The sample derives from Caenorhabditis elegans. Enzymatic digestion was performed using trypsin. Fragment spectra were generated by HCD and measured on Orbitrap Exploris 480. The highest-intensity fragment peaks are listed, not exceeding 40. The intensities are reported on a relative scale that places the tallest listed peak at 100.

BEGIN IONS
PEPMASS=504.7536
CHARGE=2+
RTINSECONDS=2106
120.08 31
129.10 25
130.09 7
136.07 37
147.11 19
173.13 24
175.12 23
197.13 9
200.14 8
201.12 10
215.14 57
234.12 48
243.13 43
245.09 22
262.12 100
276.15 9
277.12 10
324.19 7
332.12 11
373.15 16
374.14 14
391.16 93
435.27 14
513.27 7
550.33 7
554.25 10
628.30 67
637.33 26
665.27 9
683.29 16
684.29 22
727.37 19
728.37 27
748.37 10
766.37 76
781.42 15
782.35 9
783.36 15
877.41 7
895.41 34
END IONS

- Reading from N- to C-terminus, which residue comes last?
  That is arginine (R).

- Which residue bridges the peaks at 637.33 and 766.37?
  The gap is 129.04, which matches glutamate (E), residue mass 129.04.

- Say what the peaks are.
  175.12	y1 +R
435.27	y3 +FL
637.33	y5 +SD
766.37	y6 +E
895.41	y7 +E
243.13	b2 +LE
748.37	y6-H2O
877.41	y7-H2O
215.14	a2
120.08	immonium F

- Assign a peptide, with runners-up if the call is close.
  LEESDFLR (high)

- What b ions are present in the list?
  b2.

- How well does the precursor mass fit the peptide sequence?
  The error is +0.3 ppm, given a calculated m/z of 504.7535.

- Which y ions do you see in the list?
  y1, y3, y5, y6 and y7.